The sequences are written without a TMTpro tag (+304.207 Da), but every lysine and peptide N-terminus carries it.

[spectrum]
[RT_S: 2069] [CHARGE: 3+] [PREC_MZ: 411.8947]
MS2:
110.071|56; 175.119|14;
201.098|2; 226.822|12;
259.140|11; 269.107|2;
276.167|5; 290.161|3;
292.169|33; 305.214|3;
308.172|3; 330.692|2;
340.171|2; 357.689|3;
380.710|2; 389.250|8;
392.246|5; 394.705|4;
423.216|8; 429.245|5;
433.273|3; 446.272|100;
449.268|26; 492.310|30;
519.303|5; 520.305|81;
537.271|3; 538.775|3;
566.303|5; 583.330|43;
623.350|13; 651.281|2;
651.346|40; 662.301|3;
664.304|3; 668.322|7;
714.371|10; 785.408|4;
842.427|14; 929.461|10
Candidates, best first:
  SGAMHGLTR (99%)
Mods: only the fixed ones
Elemental formula: C45[13C]7H89N15[15N]2O15S
Precursor mass error: +0.2 ppm
Intensity explained: 89%
Backbone bonds with an ion: 8 of 8
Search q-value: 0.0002
Species: Bdellovibrio bacteriovorus
Observed mass: 1232.662 Da
Peak identities: 175.119 is y1, 276.167 is y2, 389.250 is y3, 446.272 is y4, 583.330 is y5, 292.169 is y5++, 714.371 is y6, 357.689 is y6++, 785.408 is y7, 842.427 is y8, 392.246 is b1, 449.268 is b2, 520.305 is b3, 651.346 is b4, 394.705 is b5++, 423.216 is b6++, 259.140 is y2-NH3, 429.245 is y4-NH3, 566.303 is y5-NH3, 492.310 is a3, 623.350 is a4, 269.107 is int(MH), 308.172 is int(HGL), 110.071 is immonium H, 305.214 is intact tag

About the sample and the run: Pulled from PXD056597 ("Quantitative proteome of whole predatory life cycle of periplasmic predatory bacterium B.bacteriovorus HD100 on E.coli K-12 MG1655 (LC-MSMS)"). The sample comes from Bdellovibrio bacteriovorus HD100. Cell pellets boiled in SDS/DTT, SP3 cleanup, trypsin digestion, TMTpro 18-plex labelling with pooled reference, high-pH reversed-phase prefractionation into 9 pools, nano-LC C18 DDA on Orbitrap with HCD. Sample conditions: strain: HD100 and K-12 MG1655; material: cell pellet; genotype: wild type; medium: Ca/HEPES buffer. Proteolysis was carried out with trypsin. Which instrument? Orbitrap Fusion Lumos.